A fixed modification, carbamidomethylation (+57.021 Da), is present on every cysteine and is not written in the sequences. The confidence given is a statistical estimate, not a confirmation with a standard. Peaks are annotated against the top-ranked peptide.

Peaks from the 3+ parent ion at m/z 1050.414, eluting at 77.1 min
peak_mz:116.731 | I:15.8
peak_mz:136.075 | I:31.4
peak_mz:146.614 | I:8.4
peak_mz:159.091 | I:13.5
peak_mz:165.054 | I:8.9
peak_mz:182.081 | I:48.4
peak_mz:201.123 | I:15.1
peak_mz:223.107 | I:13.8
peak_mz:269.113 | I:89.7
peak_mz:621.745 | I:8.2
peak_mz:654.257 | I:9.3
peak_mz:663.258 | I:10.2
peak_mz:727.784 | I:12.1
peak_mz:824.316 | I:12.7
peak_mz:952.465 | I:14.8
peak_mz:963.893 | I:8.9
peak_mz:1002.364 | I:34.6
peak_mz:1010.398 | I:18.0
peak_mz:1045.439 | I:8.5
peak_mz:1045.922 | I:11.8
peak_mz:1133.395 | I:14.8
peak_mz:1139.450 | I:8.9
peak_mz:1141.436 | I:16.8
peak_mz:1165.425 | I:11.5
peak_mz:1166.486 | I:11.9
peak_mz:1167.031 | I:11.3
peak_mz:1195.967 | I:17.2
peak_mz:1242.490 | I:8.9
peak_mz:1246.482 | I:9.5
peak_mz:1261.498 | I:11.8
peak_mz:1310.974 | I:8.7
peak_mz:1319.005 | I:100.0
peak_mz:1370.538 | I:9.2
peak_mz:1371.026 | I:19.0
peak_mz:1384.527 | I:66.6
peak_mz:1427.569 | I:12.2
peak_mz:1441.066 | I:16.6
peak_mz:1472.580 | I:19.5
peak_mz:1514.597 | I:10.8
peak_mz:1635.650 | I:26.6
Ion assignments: y1 +Y = 182.08, y2 +S = 269.11, y13 = 1514.60, b6 = 824.32, b7 +W = 1010.40, b8 +M = 1141.44, b9 +T = 1242.49, b9++ = 621.75, b11 +TE = 1472.58, b12 +Y = 1635.65, b15++ +PGH = 963.89, b16++ +Y = 1045.44, b19++ +GED = 1195.97, b20++ +M = 1261.50, b21++ +D = 1319.01, b22++ +M = 1384.53, b23++ +I = 1441.07, b10-H2O++ = 663.26, b11-H2O++ = 727.78, int IS = 201.12, Y immonium = 136.08, W immonium = 159.09
Plausible peptides:
1. RCPYSCWMTTEYPGHYGEDMDMISY, probability 99%
Elemental formula: C136H189N33O44S5; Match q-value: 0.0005; Protein: Dermatopontin (Predicted), isoform CRA_a (Dpt, A0A096MJF1); Residues: 139-163; Specificity: one end was not made by the enzyme; Residues whose order the peaks leave open: R1-C6, T10-E11, P13-H15, G17-D19

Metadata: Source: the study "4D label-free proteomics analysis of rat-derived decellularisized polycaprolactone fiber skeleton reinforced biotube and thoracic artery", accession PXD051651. The specimen is from Rattus norvegicus. Decellularized scaffolds trypsin-digested; peptides separated on EASY-nLC 1000 nano-UHPLC, NSI ionization, analysed label-free (4D) on Orbitrap Exploris 480. The digesting enzyme was trypsin. Fragmentation technique: HCD.